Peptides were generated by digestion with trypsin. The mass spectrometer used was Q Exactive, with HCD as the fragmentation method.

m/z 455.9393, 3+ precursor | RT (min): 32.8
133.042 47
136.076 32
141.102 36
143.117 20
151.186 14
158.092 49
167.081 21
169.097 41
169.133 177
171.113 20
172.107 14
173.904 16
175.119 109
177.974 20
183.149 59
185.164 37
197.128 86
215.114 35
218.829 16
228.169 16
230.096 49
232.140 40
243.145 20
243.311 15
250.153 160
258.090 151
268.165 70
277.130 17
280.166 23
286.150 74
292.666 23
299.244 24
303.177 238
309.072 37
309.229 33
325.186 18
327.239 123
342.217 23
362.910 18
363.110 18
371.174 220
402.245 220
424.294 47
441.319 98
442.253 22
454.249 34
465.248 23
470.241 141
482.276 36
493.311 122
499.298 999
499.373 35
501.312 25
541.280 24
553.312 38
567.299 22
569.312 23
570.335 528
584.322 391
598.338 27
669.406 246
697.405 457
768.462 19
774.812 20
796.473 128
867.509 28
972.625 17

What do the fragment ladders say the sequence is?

With a charge of 3+, the precursor at m/z 455.9393 amounts to 1364.796 Da as a neutral molecule.

The y series is read from the C-terminus and starts from water plus a proton (19.018):
y1 175.119: +156.101 = R
y2 232.140: +57.021 = G
y3 303.177: +71.037 = A
y4 402.245: +99.068 = V
y5 499.298: +97.053 = P
y6 570.335: +71.037 = A
y7 669.406: +99.071 = V
Going from the last y ion to the whole peptide (MH+): 696.40 = a stretch of undetermined residues

Reading from the N-terminal end, the b series starts at a proton (1.007):
b2 228.169: +227.162 = maybe K + V; order not shown
b3 327.239: +99.070 = V
b4 424.294: +97.055 = P
b5 584.322: +160.028 = C(+57.02)
b6 697.405: +113.083 = L/I
b7 796.473: +99.068 = V
b8 867.509: +71.036 = A

Combined: <227.162>VPC[Carbamidomethyl]LVAPVAGR. These steps give only the mass of each gap. L = Leu or Ile.

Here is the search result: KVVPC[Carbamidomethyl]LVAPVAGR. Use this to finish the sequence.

Gap 227.162 -> KV (227.163)
Total: 1364.796 Da calculated, 1364.796 Da from the precursor.

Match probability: 99%
Annotated peaks: 133.042 [Imm-C(cam)]; 141.102 [internal AP-CO]; 143.117 [internal VA-CO]; 158.092 [y1-NH3]; 169.097 [internal AP]; 169.133 [internal VP-CO]; 171.113 [internal VA]; 175.119 [y1]; 197.128 [internal VP]; 215.114 [y2-NH3]; 228.169 [b2]; 230.096 [internal PC[Carbamidomethyl]-CO]; 232.140 [y2]; 250.153 [y5^2+]; 258.090 [internal PC[Carbamidomethyl]]; 268.165 [internal VAP]; 286.150 [y3-NH3]; 292.666 [b5^2+]; 299.244 [a3]; 303.177 [y3]; 309.229 [b3-H2O]; 325.186 [internal PVAG]; 327.239 [b3]; 371.174 [internal PC[Carbamidomethyl]L]; 402.245 [y4]; 424.294 [b4]; 470.241 [internal VPC[Carbamidomethyl]L]; 482.276 [y5-NH3]; 499.298 [y5]; 541.280 [internal PC[Carbamidomethyl]LVA]; 553.312 [y6-NH3]; 567.299 [b5-NH3]; 570.335 [y6]; 584.322 [b5]; 669.406 [y7]; 697.405 [b6]; 796.473 [b7]; 867.509 [b8]